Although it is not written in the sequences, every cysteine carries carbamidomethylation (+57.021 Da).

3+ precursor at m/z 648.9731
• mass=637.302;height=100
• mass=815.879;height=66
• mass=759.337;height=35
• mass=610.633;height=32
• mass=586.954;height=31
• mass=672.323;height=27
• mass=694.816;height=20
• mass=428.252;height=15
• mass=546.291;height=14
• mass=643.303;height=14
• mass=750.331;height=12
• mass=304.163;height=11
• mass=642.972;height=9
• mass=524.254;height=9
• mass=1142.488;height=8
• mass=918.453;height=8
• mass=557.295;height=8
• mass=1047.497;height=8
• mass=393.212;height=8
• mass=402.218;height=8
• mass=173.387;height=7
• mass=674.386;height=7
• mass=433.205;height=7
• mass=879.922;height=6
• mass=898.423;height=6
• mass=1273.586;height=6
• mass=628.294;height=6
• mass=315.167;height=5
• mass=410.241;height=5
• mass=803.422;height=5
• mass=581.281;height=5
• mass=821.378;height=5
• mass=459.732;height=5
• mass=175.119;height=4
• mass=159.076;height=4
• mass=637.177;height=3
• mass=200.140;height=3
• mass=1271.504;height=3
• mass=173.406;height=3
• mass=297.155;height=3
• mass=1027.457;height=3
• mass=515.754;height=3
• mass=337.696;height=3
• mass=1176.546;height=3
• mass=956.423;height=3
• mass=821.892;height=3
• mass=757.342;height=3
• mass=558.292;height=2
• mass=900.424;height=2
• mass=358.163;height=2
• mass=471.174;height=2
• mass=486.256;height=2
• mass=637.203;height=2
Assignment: DAKLEDPEEDEKIEER [very strong]
PTMs: none
Chemical formula: C80H129N21O35
Calculated monoisotopic mass: 1943.8960 Da
Cleavages seen: 15 of 15
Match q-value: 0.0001
From protein: DNA repair protein RecN (recN, A0A0D8FYB3)
Protein's organism: Ferrimicrobium acidiphilum
Measured neutral mass: 1943.897 Da
Residues the ladder does not order: none
Interpreted peaks: 159.076 (a2) | 175.119 (y1) | 200.140 (internal AK) | 297.155 (b3-H2O) | 304.163 (y2) | 315.167 (b3) | 337.696 (y5^2) | 358.163 (internal LED) | 393.212 (y6-H2O^2) | 402.218 (y6^2) | 410.241 (b4-H2O) | 428.252 (b4) | 433.205 (y3) | 459.732 (y7^2) | 471.174 (internal EDPE) | 486.256 (internal KLED) | 524.254 (y8^2) | 546.291 (y4) | 557.295 (b5) | 586.954 (y14^3) | 610.633 (y15^3) | 628.294 (y10-H2O^2) | 637.302 (y10^2) | 642.972 (parent-H2O^3) | 643.303 (parent-NH3^3) | 672.323 (b6) | 674.386 (y5) | 694.816 (y11^2) | 750.331 (y12-H2O^2) | 759.337 (y12^2) | 803.422 (y6) | 815.879 (y13^2) | 821.378 (b14^2) | 879.922 (y14^2) | 898.423 (b8) | 918.453 (y7) | 1027.457 (b9) | 1047.497 (y8) | 1142.488 (b10) | 1176.546 (y9) | 1273.586 (y10)

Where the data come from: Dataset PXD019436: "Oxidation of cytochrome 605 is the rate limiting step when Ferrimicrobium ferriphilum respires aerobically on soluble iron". Taxonomy: Ferrimicrobium acidiphilum DSM 19497. Recorded for this sample: run type: fraction series; strain: DSM 19497; material: cells; fraction: basic reverse phase fraction 05. The protease used was trypsin. Recorded with HCD fragmentation (instrument: Orbitrap Fusion).